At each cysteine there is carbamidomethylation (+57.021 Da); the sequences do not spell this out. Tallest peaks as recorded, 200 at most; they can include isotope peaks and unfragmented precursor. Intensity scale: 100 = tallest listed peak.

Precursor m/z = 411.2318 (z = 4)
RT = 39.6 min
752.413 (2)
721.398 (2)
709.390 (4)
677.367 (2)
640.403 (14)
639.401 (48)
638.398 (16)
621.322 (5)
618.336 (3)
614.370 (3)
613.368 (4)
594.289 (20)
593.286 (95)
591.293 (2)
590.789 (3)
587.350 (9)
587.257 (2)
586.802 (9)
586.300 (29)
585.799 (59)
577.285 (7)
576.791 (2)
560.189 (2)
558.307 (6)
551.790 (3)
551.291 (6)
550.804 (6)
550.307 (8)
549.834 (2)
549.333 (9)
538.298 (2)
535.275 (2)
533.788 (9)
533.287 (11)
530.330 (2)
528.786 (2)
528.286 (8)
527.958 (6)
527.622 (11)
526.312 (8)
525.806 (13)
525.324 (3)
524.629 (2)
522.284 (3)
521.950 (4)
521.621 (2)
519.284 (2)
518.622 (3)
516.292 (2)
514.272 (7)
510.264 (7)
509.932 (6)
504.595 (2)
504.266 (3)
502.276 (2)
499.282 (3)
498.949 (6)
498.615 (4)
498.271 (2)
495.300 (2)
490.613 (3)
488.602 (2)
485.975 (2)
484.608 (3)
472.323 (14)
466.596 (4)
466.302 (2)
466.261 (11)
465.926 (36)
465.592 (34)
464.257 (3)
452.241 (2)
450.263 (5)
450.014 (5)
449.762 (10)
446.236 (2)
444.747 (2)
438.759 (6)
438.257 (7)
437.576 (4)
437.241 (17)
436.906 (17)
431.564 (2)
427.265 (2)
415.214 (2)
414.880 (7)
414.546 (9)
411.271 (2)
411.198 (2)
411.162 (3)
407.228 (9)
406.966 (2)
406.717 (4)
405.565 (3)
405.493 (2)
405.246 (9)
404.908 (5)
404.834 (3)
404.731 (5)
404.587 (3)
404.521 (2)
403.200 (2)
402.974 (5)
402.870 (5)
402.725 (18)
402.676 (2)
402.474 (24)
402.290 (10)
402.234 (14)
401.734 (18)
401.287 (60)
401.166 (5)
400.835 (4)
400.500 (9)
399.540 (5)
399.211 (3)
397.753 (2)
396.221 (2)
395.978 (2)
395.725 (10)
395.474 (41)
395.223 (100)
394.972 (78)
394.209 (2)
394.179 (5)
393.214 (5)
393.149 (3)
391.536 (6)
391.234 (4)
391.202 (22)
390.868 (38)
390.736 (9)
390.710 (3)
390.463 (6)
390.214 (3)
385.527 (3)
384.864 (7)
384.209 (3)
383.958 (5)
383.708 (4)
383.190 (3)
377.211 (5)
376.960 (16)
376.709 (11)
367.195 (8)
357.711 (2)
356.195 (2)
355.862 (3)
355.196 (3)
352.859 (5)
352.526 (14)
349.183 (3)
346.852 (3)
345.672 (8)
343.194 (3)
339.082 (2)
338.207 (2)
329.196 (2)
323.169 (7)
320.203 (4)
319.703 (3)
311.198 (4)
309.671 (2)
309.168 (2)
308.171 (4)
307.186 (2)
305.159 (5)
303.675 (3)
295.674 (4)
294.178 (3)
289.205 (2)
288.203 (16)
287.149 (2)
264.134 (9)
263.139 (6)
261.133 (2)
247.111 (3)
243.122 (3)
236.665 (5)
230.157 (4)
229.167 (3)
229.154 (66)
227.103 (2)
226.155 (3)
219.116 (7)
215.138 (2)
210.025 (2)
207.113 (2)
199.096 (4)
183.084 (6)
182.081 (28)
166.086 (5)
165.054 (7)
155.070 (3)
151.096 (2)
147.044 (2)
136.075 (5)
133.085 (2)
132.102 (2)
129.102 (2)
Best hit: ATRPPKFEQDAIRL
Probability correct: 80%
Close rivals: none
Observed mass: 1640.898 Da
Fragment annotation: 132.102 -> y1, 288.203 -> y2, 401.287 -> y3, 472.323 -> y4, 236.665 -> y4²⁺, 587.350 -> y5, 294.178 -> y5²⁺, 490.613 -> y12³⁺, 329.196 -> b3, 464.257 -> b8²⁺, 528.286 -> b9²⁺, 352.526 -> b9³⁺, 585.799 -> b10²⁺, 390.868 -> b10³⁺, 621.322 -> b11²⁺, 414.546 -> b11³⁺, 452.241 -> b12³⁺, 519.284 -> b9-H2O²⁺, 576.791 -> b10-H2O²⁺, 577.285 -> b10-NH3²⁺, 289.205 -> y2+i, 352.859 -> b9³⁺+i, 391.202 -> b10³⁺+i, 391.536 -> b10³⁺+2i, 402.290 -> y3+i, 414.880 -> b11³⁺+i, 415.214 -> b11³⁺+2i, 528.786 -> b9²⁺+i, 586.300 -> b10²⁺+i, 586.802 -> b10²⁺+2i

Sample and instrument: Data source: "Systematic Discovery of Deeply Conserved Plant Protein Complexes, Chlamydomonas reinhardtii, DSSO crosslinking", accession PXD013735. Biological source: Chlamydomonas reinhardtii. Recorded for this sample: run type: fraction series; strain: UTEX 90; material: whole-cell native extract; treatment: DSSO crosslinking (0.5 mM, 1 hour); extract: size exclusion chromatography fraction of native extract; fraction: SEC fraction 15. Digestion protease: chymotrypsin. Measured on Orbitrap Fusion Lumos (CID).